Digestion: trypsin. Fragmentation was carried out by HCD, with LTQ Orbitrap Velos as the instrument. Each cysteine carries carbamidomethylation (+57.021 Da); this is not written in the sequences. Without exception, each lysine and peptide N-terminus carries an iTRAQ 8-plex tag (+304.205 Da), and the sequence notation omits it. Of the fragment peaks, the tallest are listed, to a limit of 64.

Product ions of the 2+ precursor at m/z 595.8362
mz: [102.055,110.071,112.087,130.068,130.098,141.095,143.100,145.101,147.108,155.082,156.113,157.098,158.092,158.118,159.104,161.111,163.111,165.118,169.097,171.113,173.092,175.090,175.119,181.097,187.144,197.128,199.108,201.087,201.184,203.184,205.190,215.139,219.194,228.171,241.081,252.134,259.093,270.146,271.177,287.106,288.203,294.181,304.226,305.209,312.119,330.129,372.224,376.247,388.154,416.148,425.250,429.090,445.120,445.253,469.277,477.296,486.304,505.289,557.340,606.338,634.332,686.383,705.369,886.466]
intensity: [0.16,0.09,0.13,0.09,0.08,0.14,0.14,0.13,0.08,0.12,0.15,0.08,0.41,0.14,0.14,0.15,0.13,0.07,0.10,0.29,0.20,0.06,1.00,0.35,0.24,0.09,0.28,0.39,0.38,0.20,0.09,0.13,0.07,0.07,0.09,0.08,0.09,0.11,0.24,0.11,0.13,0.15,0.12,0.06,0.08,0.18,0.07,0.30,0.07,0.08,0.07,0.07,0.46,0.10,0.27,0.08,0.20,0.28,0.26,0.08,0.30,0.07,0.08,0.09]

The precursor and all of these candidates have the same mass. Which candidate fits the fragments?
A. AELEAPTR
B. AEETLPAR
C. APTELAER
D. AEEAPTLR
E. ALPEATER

It is D, AEEAPTLR. b and y ions with a match: 4 for A, 6 for B, 2 for C, 9 for D and 2 for E.

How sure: 0.99
Peaks accounted for: 102.055 immonium E | 112.087 immonium R-NH3 | 158.092 y1-NH3 | 175.119 y1 | 252.134 internal APT-H2O | 270.146 internal APT | 271.177 y2-NH3 | 288.203 y2 | 305.209 whole tag | 312.119 internal EEA-H2O | 330.129 internal EEA | 372.224 y3-NH3 | 376.247 b1 | 469.277 y4-NH3 | 477.296 a2 | 486.304 y4 | 505.289 b2 | 557.340 y5 | 606.338 a3 | 634.332 b3 | 686.383 y6 | 705.369 b4